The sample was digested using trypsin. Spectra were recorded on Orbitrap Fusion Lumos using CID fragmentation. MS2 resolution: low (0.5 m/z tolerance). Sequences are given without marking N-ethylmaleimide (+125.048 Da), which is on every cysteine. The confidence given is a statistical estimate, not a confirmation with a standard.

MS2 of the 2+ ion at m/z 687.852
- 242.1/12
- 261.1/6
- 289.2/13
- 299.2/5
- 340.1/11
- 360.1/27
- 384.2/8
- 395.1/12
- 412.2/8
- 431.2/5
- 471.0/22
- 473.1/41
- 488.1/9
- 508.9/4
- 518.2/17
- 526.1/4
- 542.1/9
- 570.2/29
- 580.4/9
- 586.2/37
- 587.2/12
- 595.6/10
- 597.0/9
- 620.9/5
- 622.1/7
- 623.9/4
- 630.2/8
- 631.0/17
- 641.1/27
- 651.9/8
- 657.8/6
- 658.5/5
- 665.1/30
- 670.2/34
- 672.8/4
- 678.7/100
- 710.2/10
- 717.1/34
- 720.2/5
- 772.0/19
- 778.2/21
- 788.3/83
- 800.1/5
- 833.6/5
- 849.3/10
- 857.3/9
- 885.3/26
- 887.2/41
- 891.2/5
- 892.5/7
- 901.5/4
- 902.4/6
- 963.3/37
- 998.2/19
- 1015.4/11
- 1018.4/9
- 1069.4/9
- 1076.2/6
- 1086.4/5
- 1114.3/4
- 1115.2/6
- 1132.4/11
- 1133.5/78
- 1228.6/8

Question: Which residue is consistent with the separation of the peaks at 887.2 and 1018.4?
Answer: Delta = 131.2; match: methionine (M) (residue mass 131.0).

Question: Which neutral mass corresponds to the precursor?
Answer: 1373.689 Da, the result of (m/z minus 1.00728) times 2.

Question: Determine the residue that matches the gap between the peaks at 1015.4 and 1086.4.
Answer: The residue matching the gap of 71.0 is alanine (A), residue mass 71.0.

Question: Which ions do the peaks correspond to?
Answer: 678.7 is precursor-H2O^2, 788.3 is y(8), 887.2 is y(9), 473.1 is y(5), 586.2 is y(6), 717.1 is y(7), 570.2 is b(5)-NH3, 360.1 is y(4), 641.1 is b(6)-NH3, 885.3 is b(8)-NH3, 471.0 is b(4)-NH3, 998.2 is b(9)-NH3, 772.0 is b(7)-NH3, 289.2 is y(3), 1015.4 is b(9), 1132.4 is y(11), 340.1 is b(3)-NH3, 488.1 is b(4), 1018.4 is y(10), 1069.4 is b(10)-NH3, 630.2 is a(6), 902.4 is b(8), 1086.4 is b(10), 623.9 is y(12)^2

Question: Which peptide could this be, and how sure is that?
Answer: QNNMVAMILAGGR
Conf.: 99%